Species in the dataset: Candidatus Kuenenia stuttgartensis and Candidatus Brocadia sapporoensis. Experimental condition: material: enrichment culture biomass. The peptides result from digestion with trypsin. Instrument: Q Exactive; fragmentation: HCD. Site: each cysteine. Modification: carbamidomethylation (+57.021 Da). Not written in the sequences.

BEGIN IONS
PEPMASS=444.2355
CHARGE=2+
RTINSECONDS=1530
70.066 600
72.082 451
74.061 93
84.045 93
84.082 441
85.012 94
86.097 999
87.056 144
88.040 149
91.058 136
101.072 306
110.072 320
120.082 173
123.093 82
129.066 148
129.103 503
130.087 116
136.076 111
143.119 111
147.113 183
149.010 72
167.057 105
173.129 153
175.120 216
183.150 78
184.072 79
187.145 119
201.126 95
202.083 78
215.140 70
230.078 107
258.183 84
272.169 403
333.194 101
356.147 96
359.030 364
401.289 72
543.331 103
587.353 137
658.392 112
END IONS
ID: NDAGEILR
Confidence in the match: firm
Modifications: none
Monoisotopic mass: 886.4508 Da
Backbone bonds with an ion: 4 of 7
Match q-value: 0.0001
Order not shown by the fragments: N1-D2, G4-E5
Annotated peaks:
84.045,E-H2O immonium
86.097,L/I immonium
87.056,a1
88.040,D immonium
175.120,y1
202.083,a2
230.078,b2
401.289,y3
587.353,y5
658.392,y6